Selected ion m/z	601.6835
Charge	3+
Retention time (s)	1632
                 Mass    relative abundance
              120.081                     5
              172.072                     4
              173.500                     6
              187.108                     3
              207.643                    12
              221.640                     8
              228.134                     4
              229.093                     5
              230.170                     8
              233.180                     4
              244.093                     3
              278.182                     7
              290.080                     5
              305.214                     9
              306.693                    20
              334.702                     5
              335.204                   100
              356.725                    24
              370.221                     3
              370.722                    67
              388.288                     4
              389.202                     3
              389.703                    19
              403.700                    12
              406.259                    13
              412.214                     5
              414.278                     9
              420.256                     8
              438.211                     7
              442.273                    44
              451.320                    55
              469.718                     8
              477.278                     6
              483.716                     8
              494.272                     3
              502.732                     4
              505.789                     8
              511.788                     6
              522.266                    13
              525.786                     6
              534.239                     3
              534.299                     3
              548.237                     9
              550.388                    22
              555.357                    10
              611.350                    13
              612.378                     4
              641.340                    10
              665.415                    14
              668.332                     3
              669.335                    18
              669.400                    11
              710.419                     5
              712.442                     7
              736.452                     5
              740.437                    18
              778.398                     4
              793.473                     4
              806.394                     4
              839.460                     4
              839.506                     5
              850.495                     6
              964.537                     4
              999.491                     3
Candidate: (+304.21)-HLGGAVNGGADVK(+304.21)
Match probability: 99%
Modified residues: a TMTpro tag on the N-terminus and a TMTpro tag on K13
Chemical formula: C66[13C]14H133N19[15N]4O23
Calculated monoisotopic mass: 1802.0296 Da
Protein match: Receptor-type tyrosine-protein phosphatase-like N (Ptprn, Q63259)
Position in protein: 377-389
Organism: Rattus norvegicus
Measured neutral mass: 1802.029 Da
Peak annotations:
- 172.07: NG internal
- 221.64: b1++
- 228.13: LGG internal
- 229.09: NGG internal
- 244.09: GAD internal
- 278.18: b2++
- 305.21: whole tag
- 306.69: b3++
- 335.20: b4++
- 370.72: b5++
- 414.28: a1
- 420.26: b6++
- 442.27: b1
- 451.32: y1
- 477.28: b7++
- 505.79: b8++
- 525.79: b9-NH3++
- 534.30: b9++
- 550.39: y2
- 555.36: b2
- 612.38: b3
- 665.42: y3
- 669.40: b4
- 712.44: a5
- 736.45: y4
- 740.44: b5
- 793.47: y5
- 839.51: b6
- 850.50: y6
- 964.54: y7
Likely co-fragmented peptide: (+304.21)-GC(+57.02)FHC(+57.02)EVC(+57.02)K(+304.21), charge 3, m/z 602.30; its peaks: b2 522.27, y2 611.35, b3 669.34, y3 710.42, b4 806.39, y4 839.46, y5 999.49

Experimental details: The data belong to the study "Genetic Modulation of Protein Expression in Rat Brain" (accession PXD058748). The sample analysed here came from Rattus norvegicus. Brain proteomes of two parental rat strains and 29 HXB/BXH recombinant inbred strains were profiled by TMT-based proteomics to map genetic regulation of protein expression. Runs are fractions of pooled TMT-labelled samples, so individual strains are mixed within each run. Sample details: material: whole brain. For digestion, trypsin was used. Fragmentation: HCD; instrument: Orbitrap Fusion.